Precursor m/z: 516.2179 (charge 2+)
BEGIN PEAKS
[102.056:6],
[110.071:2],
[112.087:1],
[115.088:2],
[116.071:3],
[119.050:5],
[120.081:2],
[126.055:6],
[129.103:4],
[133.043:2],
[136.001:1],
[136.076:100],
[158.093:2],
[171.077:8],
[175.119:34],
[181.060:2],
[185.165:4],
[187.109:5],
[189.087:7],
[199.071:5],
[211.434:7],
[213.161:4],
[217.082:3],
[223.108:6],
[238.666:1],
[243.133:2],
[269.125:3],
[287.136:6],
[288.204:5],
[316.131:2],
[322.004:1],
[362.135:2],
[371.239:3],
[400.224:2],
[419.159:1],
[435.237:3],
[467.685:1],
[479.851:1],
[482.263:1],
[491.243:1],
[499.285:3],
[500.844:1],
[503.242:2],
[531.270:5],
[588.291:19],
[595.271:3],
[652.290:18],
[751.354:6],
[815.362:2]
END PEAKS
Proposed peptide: ESYGC[Carbamidomethyl]M[Oxidation]IR
How sure: 99%
Intensity explained: 72%
Backbone bonds with an ion: 6 of 7
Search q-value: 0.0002
Source protein: ABC-type transporter, periplasmic component: PAAT family (H16_A0472, Q0KEE9)
Measured neutral mass: 1030.421 Da
Peaks accounted for: 102.056: a1, 112.087: immonium R-17, 133.043: immonium C(cam), 136.076: immonium Y, 158.093: y1-17, 175.119: y1, 189.087: a2, 199.071: b2-18, 217.082: b2, 288.204: y2, 362.135: b3-18, 371.239: y3-64, 419.159: b4-18, 435.237: y3, 531.270: y4-64, 588.291: y5-64, 595.271: y4, 652.290: y5, 751.354: y6-64, 815.362: y6

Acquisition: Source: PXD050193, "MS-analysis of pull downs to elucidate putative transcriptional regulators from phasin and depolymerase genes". Taxon: Cupriavidus necator H16. Recorded for this sample: strain: Re2058/pCB113 (derived from H16); material: promoter pull-down eluate from crude protein extract; medium: mineral salts medium with canola oil and urea; treatment: promoter DNA pull-down. Protease: trypsin. Note that the instrument was Q Exactive HF. These are deconvoluted peaks, so an ion of higher charge, the precursor included, can appear at its 1+ m/z.